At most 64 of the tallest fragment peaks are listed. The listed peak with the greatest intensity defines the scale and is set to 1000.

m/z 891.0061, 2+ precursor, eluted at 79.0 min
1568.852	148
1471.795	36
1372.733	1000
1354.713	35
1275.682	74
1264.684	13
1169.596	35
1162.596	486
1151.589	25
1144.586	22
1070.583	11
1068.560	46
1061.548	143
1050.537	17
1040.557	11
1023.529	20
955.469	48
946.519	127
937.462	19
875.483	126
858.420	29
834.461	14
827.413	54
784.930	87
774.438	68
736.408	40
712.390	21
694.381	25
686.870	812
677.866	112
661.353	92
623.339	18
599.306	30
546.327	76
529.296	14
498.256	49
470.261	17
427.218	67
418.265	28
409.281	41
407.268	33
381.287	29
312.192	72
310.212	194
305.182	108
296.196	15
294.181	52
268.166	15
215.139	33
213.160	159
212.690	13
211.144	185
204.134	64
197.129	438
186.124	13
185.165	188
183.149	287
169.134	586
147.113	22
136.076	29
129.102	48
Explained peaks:
- y1-H2O+, 129.102
- y1+, 147.113
- internal VP-CO, 169.134
- internal PI-CO, 183.149
- a2+, 185.165
- y2-H2O+, 186.124
- internal VP, 197.129
- y2+, 204.134
- internal PI, 211.144
- b2+, 213.160
- internal IT, 215.139
- internal PVP, 294.181
- internal VPV, 296.196
- y3+, 305.182
- b3+, 310.212
- internal PIT, 312.192
- a4+, 381.287
- internal PVPI, 407.268
- b4+, 409.281
- y4+, 418.265
- internal PITN[+0.9840], 427.218
- internal LDQI, 470.261
- internal PITN[+0.9840]A, 498.256
- y5-NH3+, 529.296
- y5+, 546.327
- internal PITN[+0.9840]AT, 599.306
- internal PVPITN[+0.9840], 623.339
- y6+, 661.353
- y13-H2O++, 677.866
- y13++, 686.870
- y14++, 736.408
- y7+, 774.438
- y15++, 784.930
- y16++, 834.461
- y8+, 875.483
- y9+, 946.519
- y10+, 1061.548
- y11-H2O+, 1144.586
- y11+, 1162.596
- y12+, 1275.682
- y13-H2O+, 1354.713
- y13+, 1372.733
- y14+, 1471.795
- y15+, 1568.852
Best match: LVPVPITN[+0.9840]ATLDQITGK (0.99)
Modifications: deamidation on N8 | Monoisotopic mass: 1779.9982 Da | Explained intensity: 94% | Order not shown by the fragments: none

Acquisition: The biological source of the sample is Homo sapiens. The sample: material: lung tissue; clinical group: adjacent non-malignant lung tissue; method: nanoLC-MS/MS, Q Exactive Plus, data-dependent, label-free. Frag. method: HCD.